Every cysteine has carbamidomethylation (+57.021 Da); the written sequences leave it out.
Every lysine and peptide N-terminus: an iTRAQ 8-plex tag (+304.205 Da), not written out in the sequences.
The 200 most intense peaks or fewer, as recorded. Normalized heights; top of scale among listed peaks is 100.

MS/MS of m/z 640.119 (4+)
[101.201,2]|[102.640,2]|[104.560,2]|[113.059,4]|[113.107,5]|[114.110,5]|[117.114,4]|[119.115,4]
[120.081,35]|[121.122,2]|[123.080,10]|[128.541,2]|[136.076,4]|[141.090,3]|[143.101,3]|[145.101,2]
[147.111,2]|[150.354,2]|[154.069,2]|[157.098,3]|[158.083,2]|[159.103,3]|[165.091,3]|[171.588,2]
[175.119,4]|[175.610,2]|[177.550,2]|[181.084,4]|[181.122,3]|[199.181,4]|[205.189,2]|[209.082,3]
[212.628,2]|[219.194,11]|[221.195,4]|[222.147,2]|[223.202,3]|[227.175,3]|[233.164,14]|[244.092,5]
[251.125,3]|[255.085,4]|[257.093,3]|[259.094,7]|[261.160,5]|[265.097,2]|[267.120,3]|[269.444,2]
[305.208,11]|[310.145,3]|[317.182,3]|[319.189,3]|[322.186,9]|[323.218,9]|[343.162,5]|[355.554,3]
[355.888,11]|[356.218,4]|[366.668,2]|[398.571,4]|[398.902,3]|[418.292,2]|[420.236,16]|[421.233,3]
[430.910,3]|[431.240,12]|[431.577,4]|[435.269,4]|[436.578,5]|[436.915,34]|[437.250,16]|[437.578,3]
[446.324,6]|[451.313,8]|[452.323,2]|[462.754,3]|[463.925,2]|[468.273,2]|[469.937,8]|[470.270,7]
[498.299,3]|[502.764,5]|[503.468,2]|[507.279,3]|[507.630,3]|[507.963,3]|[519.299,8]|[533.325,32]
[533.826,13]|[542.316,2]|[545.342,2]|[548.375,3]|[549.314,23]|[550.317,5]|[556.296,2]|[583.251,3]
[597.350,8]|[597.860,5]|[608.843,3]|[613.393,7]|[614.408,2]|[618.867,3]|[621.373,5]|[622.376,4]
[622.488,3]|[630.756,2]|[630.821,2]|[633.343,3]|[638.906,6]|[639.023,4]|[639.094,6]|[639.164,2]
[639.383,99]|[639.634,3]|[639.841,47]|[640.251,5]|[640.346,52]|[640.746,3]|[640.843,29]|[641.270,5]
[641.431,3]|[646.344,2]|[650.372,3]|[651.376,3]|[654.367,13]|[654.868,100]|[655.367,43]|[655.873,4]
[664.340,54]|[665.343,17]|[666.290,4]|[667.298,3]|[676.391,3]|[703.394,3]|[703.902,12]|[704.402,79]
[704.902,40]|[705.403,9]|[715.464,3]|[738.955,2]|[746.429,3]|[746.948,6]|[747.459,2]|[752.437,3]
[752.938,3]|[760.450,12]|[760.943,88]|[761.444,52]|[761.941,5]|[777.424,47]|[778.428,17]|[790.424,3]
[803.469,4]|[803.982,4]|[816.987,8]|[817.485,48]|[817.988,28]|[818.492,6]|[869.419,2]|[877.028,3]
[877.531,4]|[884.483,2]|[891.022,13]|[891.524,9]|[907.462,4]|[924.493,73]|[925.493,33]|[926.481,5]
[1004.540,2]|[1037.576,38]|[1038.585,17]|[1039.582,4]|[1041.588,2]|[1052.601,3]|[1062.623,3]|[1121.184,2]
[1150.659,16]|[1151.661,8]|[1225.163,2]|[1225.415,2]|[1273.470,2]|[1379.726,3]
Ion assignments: y1 +R (175.12); y2 +F (322.19); y3 +I (435.27); y4 +N (549.31); y5 +D (664.34); y6 +I (777.42); y7 +F (924.49); y7^2+ (462.75); y8 +L (1037.58); y9 +L (1150.66); b1 +D (420.24); b2 +V (519.30); b3 +N (633.34); b4^2+ +K (533.33); b5^2+ +Q (597.35); b6^2+ +D (654.87); b7^2+ +V (704.40); b8^2+ +L (760.94); b9^2+ +L (817.49); b10^2+ +F (891.02); y7-NH3 (907.46); b6-NH3^2+ (646.34); b8-NH3^2+ (752.44); int LL-CO (199.18); int LL (227.18); int LF-CO (233.16); int QD (244.09); int LF (261.16); int QDV (343.16); int KQD (676.39); reporter (113.11); reporter (114.11); reporter (117.11); reporter (119.12); reporter (121.12); b4^2+ isotope (533.83); y4 isotope (550.32); b6^2+ isotope (655.37); b6^2+ 2nd isotope (655.87); y5 isotope (665.34); b7^2+ isotope (704.90); b7^2+ 2nd isotope (705.40); b8-NH3^2+ isotope (752.94); b8^2+ isotope (761.44); b8^2+ 2nd isotope (761.94); y6 isotope (778.43); b9^2+ isotope (817.99); b9^2+ 2nd isotope (818.49); b10^2+ isotope (891.52); y7 isotope (925.49); y8 isotope (1038.59); y8 2nd isotope (1039.58); y9 isotope (1151.66)
Sequence: DVNKQDVLLFIDNIFR 0.99
Calculated mass: 2556.4525 Da | Matched intensity: 57% | Cleavages seen: 15 of 15 | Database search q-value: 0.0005 | Protein match: ATP synthase subunit beta, chloroplastic (atpB, A0T0D2) | Residues: 246-261 | Species: Phaeodactylum tricornutum | Order taken from the database: none

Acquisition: Sampled organism(s): Phaeodactylum tricornutum. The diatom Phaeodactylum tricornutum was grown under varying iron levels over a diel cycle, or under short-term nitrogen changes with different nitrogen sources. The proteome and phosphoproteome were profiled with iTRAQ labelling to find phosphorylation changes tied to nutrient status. Conditions of this sample: material: cells. Protein cleavage by trypsin. Measurements were performed with LTQ Orbitrap Velos as the instrument.